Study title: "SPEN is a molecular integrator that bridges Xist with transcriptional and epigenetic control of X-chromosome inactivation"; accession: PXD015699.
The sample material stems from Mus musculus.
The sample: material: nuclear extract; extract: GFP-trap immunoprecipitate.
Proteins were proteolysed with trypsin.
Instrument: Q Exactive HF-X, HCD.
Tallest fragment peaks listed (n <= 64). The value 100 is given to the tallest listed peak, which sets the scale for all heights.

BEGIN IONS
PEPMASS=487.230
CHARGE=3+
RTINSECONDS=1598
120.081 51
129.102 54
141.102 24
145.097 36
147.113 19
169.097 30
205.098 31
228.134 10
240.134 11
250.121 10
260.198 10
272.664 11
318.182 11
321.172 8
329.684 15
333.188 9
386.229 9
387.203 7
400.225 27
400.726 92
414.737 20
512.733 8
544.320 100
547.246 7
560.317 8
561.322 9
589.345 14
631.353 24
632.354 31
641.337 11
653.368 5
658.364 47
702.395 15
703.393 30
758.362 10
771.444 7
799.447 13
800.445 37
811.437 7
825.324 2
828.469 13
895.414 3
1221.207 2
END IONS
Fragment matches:
- 147.113: y1 +K
- 250.121: y2 +C
- 758.362: b6
- 895.414: b7 +H
- 512.733: b8^2 +E
- 129.102: y1-H2O
- 547.246: y5-H2O
Candidates: {"SNVRWDHESVCK": 0.90}
PTMs: none; Elemental formula: C61H94N20O20S; Share of listed intensity explained: 12%; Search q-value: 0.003; Protein: Luc7-like protein 3 (Luc7l3, Q5SUF2); Residues: 25-36; Order not fixed by the main ion series: S1-D6, S9-V10
Further peaks fit a co-eluting peptide: TAPAANLASR, 2+, precursor 486.27. Ions: y3 333.188, y5 560.317, y6 631.353, y8 799.447